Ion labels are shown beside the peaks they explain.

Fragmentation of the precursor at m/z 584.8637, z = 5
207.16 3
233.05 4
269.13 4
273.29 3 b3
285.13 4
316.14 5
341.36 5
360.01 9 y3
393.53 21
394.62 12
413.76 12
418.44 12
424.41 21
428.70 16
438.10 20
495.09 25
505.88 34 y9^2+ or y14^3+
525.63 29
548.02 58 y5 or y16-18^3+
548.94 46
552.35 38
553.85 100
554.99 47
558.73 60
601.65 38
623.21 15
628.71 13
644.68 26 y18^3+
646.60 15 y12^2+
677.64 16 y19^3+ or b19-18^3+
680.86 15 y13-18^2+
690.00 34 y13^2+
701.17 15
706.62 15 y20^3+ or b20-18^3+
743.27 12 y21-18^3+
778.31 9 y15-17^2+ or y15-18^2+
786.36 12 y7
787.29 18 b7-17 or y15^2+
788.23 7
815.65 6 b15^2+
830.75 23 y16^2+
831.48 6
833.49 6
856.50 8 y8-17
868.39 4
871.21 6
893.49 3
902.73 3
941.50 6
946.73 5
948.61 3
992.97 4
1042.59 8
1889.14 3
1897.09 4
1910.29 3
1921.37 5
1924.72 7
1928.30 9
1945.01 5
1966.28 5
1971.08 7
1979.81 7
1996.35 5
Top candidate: QGSHHEQSVDRSGHSGSHHSHTTSQGR
Confidence: probable, 90%
PTMs: none
Elemental formula: C114H174N48O44
Matched intensity: 31%
Order taken from the database: Q1-S3, H4-V9, D10-R11, S12-H14, G16-S20, H21-S24, Q25-R27

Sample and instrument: The proteins had been digested by trypsin. Instrument used: LTQ Orbitrap Velos. MS2 resolution: low (0.5 m/z tolerance).